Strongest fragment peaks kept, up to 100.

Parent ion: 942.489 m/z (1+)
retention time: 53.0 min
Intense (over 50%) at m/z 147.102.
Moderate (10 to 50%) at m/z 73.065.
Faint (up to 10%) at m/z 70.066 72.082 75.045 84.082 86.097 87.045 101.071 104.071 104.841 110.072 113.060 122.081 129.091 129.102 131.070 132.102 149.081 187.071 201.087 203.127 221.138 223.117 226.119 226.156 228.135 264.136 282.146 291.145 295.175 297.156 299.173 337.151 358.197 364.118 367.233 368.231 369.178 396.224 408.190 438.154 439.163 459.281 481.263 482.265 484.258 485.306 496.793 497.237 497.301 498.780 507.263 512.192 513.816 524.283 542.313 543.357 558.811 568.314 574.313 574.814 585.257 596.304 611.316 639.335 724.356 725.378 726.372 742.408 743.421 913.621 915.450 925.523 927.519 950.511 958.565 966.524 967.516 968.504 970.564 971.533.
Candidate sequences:
  AEPQAVQSL 90%
Modified residues: none; Matched intensity: 11%; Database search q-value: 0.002; Protein: MSL complex subunit 3B (MSL3B, P0C860); Residues: 174-182; Protein's organism: Homo sapiens; Stretches of unproven order: A1-E2, P3-A5
Ion assignments: {"y7": 742.41, "b6": 596.30, "b5": 497.24, "immonium L/I": 86.10, "immonium P": 70.07, "immonium V": 72.08, "y7-NH3": 725.38, "b7": 724.36, "b4-H2O": 408.19, "y1": 132.10, "immonium Q": 101.07, "b2": 201.09}

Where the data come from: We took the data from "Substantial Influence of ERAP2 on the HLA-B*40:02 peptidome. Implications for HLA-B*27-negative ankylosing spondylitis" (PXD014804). The material is from Homo sapiens. Recorded for this sample: strain: HMy2.C1R transfected with HLA-B*40:02; material: B lymphoblastoid cells; extract: HLA class I-bound peptides (W6/32 immunoaffinity, acid elution). Digestion enzyme: none used. Note that the data were acquired on Q Exactive with HCD fragmentation.